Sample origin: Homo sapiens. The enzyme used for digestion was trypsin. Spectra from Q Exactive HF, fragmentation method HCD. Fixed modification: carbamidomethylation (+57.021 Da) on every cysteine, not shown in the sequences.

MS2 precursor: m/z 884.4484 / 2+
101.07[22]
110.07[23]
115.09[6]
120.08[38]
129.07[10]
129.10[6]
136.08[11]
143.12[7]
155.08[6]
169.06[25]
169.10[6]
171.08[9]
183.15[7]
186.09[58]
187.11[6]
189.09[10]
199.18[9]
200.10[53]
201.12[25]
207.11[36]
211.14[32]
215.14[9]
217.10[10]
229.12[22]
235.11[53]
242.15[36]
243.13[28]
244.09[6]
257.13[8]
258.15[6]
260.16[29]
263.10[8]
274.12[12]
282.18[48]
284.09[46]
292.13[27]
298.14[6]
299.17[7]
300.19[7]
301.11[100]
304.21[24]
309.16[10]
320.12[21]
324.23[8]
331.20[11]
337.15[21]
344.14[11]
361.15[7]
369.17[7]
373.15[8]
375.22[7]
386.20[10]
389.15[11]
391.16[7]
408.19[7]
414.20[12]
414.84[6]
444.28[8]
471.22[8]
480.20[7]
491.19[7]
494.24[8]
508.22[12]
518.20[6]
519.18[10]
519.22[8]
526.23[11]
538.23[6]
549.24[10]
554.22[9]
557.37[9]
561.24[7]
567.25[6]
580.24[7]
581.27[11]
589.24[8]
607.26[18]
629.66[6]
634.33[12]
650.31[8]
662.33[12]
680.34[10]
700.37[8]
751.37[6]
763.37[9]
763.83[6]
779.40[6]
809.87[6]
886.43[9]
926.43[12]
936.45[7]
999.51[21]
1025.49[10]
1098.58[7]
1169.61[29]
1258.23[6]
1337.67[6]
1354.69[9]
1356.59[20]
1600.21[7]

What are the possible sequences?
GQDLGQAVLDAGHSVSTL
Chance of being right: 0.99

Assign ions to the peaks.
Q immonium (101.07), H immonium (110.07), b2-NH3 (169.06), b2 (186.09), y2-H2O (215.14), internal DAG (244.09), internal GQA (257.13), b3-NH3 (284.09), internal LGQ (299.17), b3 (301.11), a4 (386.20), b4 (414.20), b5 (471.22), b6-H2O (581.27), y7 (700.37), b8-H2O (751.37), y9 (886.43), y10 (999.51), y11 (1098.58), y12 (1169.61), y14-NH3 (1337.67), y14 (1354.69)

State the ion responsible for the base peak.
Peak m/z 301.11 -> b3: the first 3 residues (GQD), charge 1+.

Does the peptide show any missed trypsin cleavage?
There are none.

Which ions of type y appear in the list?
y7, y9, y10, y11, y12 and y14.